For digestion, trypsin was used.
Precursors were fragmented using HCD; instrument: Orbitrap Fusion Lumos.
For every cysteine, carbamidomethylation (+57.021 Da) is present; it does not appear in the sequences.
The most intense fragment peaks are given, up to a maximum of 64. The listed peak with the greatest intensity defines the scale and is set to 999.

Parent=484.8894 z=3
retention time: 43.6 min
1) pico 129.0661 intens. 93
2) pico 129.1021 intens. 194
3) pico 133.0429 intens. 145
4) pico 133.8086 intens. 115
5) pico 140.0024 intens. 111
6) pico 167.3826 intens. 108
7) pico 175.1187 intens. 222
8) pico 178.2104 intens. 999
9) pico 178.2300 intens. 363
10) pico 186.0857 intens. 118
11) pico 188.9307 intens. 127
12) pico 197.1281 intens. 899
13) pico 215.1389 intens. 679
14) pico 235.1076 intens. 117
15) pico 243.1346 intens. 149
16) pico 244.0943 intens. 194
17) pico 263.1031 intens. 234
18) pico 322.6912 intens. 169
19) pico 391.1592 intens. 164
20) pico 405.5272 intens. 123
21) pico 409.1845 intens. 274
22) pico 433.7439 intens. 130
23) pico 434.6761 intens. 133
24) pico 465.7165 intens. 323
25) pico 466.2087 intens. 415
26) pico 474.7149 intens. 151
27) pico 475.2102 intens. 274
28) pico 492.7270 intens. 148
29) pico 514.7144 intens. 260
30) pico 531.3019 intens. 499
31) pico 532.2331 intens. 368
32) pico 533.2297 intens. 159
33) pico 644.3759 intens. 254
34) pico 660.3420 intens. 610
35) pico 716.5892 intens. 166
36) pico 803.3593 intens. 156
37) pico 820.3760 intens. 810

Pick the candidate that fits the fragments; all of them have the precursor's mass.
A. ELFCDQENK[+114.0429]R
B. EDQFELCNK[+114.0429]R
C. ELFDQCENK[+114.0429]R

Answer: C
Totals of matched b and y ions: 5 for A, 2 for B and 7 for C.

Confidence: very strong, 99%
Peak assignments: 175.1187 [y1], 531.3019 [y3], 660.3420 [y4], 820.3760 [y5], 474.7149 [y6++], 532.2331 [y7++], 243.1346 [b2], 803.3593 [y5-NH3], 465.7165 [y6-H2O++], 466.2087 [y6-NH3++], 215.1389 [a2], 235.1076 [int(FD-CO)], 244.0943 [int(DQ)], 263.1031 [int(FD)], 391.1592 [int(FDQ)], 133.0429 [imm C(cam)]